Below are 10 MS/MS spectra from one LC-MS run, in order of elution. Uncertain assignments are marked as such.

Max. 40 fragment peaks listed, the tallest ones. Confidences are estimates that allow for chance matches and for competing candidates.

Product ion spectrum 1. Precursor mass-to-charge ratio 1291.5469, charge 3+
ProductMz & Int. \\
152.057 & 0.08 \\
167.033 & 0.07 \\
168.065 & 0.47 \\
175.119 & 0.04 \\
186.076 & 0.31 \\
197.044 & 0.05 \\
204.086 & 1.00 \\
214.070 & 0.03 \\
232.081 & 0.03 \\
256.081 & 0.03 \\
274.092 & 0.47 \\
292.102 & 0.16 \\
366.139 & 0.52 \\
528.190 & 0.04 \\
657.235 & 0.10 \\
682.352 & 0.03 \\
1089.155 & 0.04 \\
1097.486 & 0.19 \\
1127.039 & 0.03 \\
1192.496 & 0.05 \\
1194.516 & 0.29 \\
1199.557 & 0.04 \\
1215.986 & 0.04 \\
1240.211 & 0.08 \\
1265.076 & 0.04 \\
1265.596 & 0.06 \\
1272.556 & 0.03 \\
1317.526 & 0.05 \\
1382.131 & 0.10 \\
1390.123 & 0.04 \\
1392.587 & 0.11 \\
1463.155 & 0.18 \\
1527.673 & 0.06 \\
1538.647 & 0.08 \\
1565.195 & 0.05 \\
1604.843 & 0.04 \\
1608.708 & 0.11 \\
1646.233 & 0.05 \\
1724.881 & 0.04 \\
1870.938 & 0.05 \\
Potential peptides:
#1 KKPN[Glycan:HexNAc4Hex5Fuc1NeuAc2]ATAEPTPPDR (90%)
PTMs: an N-glycan of composition HexNAc4Hex5Fuc1NeuAc2 on N4 | Formula: C155H254N26O87 | Monoisotopic mass: 3871.6251 Da | Backbone bonds with an ion: 3 of 13 | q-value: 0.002
Peak assignments: 175.119 y1+ +R | 682.352 y6+ | 1265.596 y12+ | 168.065 oxonium HexNAc-2H2O | 186.076 oxonium HexNAc-H2O | 204.086 oxonium HexNAc | 274.092 oxonium NeuAc-H2O | 292.102 oxonium NeuAc | 366.139 oxonium HexHexNAc | 528.190 oxonium Hex2HexNAc | 657.235 oxonium HexHexNAcNeuAc | 1724.881 Y1+ | 1870.938 Y1+Fuc+

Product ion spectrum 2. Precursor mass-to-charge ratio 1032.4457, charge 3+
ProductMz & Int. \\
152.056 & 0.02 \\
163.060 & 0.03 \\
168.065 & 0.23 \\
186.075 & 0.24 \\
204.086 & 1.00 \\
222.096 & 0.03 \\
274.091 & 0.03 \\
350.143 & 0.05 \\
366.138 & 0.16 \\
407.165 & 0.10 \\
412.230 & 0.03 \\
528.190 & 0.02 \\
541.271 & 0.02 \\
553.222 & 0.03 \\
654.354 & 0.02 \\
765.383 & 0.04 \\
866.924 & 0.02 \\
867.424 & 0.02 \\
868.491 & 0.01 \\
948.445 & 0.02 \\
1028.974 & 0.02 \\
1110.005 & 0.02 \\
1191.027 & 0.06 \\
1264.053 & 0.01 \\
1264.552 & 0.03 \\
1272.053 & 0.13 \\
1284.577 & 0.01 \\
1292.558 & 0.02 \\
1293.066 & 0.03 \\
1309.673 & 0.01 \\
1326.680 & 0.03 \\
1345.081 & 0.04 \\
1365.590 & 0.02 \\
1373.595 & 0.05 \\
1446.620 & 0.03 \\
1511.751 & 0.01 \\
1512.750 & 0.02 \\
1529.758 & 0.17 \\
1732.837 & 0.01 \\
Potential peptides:
#1 C[Carbamidomethyl]ANITIIEHQK plus an N-glycan near 1769 Da; its composition is open (90%)
Peak assignments: 412.230 y3+ +HQK | 541.271 y4+ +E | 654.354 y5+ +I | 868.491 y7+ +TI | 168.065 oxonium HexNAc-2H2O | 186.075 oxonium HexNAc-H2O | 204.086 oxonium HexNAc | 366.138 oxonium HexHexNAc | 528.190 oxonium Hex2HexNAc | 765.383 Y1++ | 866.924 Y2++ | 1028.974 Y4++ | 1110.005 Y5++ | 1326.680 Y0+ | 1529.758 Y1+ | 1732.837 Y2+ | 867.424 Y2++ isotope

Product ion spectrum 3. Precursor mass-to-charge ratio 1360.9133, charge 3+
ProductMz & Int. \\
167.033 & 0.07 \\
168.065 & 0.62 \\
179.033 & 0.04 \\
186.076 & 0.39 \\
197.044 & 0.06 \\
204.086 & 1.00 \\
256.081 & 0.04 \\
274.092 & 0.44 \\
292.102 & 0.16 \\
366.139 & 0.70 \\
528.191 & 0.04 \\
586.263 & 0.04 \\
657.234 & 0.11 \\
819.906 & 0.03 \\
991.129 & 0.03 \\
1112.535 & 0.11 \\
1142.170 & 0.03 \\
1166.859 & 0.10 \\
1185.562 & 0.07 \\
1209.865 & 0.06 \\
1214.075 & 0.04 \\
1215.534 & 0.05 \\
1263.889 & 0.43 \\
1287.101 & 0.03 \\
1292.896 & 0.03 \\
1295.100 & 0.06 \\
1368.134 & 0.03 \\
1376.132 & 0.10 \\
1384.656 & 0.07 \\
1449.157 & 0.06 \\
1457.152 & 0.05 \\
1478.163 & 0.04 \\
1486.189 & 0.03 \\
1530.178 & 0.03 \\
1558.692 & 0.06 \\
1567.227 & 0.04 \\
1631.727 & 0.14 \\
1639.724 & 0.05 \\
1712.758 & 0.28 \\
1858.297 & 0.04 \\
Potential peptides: no confident match

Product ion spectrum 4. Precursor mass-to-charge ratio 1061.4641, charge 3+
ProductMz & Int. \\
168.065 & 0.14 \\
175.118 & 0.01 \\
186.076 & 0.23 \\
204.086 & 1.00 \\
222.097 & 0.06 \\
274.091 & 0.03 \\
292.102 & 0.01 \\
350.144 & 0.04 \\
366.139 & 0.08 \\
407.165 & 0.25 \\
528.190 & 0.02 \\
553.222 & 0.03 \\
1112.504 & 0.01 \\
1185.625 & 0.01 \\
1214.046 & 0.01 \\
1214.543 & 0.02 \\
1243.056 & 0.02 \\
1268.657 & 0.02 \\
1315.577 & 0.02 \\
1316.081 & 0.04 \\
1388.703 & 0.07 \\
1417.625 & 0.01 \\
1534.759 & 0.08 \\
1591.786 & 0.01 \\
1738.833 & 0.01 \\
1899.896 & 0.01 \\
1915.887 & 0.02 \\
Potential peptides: unassigned

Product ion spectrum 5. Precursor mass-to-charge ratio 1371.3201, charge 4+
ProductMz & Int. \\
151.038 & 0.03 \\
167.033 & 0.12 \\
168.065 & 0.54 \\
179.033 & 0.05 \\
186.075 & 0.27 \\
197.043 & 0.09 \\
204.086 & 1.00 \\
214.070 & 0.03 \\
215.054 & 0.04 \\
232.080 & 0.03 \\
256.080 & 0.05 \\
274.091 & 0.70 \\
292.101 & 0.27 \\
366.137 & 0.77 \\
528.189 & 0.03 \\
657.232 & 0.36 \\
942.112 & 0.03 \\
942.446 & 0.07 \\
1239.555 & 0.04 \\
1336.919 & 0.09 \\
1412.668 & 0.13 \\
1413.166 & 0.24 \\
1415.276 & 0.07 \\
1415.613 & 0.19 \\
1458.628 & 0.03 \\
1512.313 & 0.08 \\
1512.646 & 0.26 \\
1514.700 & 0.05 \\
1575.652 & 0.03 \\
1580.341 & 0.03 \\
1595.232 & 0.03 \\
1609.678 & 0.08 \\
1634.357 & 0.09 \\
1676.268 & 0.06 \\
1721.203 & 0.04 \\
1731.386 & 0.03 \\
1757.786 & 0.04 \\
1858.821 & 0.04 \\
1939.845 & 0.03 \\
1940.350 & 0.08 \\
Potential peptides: no reliable match

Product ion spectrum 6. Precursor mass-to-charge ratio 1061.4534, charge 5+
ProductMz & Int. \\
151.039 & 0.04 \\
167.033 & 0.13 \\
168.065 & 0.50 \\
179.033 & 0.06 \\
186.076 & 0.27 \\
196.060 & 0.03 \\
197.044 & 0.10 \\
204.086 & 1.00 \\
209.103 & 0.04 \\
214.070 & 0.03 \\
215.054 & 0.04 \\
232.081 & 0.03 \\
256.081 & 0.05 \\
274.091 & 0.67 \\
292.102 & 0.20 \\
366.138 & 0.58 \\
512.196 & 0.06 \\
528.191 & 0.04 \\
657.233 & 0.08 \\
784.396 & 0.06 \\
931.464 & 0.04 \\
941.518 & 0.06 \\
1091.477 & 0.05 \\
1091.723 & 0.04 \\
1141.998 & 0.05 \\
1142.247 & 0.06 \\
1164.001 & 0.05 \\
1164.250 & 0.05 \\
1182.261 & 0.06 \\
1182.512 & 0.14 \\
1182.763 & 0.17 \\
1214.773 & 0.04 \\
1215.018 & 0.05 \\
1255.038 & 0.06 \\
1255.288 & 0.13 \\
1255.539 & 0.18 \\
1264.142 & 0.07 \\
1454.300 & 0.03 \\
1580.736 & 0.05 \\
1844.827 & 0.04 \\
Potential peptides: unassigned

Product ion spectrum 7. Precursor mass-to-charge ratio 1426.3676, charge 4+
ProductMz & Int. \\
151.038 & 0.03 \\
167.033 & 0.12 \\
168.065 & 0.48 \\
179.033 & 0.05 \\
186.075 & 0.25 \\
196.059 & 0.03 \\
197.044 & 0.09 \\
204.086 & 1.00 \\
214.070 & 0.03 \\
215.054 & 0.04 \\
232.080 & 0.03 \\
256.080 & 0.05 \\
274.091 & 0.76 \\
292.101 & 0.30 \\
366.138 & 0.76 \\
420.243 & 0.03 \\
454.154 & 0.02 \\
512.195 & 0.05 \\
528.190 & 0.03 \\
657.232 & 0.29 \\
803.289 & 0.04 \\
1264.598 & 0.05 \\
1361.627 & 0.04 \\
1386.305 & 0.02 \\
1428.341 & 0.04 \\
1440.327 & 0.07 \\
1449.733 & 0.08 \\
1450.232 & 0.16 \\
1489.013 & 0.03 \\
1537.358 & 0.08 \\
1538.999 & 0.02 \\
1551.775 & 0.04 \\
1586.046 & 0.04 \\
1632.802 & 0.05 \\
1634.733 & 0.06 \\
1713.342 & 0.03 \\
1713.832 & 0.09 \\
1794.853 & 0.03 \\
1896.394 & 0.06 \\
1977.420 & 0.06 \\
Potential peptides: no peptide assigned

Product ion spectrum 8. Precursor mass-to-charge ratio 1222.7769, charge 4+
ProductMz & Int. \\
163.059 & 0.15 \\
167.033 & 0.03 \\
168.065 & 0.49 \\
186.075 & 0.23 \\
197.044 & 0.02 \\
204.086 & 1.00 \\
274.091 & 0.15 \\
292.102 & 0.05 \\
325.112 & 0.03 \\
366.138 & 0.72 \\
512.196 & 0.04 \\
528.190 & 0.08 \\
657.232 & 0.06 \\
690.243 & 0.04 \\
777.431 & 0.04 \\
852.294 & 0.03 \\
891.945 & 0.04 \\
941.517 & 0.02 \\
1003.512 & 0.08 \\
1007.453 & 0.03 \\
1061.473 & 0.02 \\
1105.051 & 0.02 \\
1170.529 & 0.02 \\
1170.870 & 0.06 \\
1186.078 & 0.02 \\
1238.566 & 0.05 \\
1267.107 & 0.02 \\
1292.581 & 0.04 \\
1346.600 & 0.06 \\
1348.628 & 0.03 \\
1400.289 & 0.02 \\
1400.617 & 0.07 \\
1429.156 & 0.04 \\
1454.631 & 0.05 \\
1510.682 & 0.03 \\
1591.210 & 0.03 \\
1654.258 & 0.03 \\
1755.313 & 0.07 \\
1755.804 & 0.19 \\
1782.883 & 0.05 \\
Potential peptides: no reliable match

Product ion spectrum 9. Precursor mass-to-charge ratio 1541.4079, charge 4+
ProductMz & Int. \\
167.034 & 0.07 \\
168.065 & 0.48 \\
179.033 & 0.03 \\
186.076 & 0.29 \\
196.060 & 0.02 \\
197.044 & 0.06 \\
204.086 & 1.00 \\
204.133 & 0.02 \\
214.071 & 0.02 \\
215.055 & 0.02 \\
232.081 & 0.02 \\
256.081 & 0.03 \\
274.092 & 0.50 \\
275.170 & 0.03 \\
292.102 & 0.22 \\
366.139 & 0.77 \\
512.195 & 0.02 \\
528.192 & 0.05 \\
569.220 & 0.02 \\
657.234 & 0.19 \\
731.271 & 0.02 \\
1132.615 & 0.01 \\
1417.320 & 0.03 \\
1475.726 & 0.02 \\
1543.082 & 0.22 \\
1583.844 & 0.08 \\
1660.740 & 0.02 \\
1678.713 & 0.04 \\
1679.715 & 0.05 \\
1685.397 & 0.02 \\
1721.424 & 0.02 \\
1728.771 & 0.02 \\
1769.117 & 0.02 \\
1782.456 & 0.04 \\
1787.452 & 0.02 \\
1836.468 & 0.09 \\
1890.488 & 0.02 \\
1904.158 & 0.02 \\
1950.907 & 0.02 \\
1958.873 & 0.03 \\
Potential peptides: no peptide assigned

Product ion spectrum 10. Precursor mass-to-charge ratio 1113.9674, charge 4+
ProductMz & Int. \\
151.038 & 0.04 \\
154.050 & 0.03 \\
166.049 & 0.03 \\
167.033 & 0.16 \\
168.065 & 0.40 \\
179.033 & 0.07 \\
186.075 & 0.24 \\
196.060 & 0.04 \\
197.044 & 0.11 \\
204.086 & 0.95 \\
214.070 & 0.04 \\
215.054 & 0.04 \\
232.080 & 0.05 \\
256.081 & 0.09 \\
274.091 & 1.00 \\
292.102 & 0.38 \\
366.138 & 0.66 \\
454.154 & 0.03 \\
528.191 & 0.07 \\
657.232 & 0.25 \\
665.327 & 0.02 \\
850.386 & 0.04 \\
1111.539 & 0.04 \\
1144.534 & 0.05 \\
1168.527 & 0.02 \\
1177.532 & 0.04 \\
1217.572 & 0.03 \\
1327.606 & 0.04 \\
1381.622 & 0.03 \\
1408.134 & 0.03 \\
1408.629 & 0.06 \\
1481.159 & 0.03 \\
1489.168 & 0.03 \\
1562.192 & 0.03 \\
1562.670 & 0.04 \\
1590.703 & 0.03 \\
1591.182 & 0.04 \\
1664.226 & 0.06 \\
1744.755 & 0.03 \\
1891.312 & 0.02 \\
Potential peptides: not identified

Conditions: Proteolytic enzyme: trypsin. Fragmentation = HCD.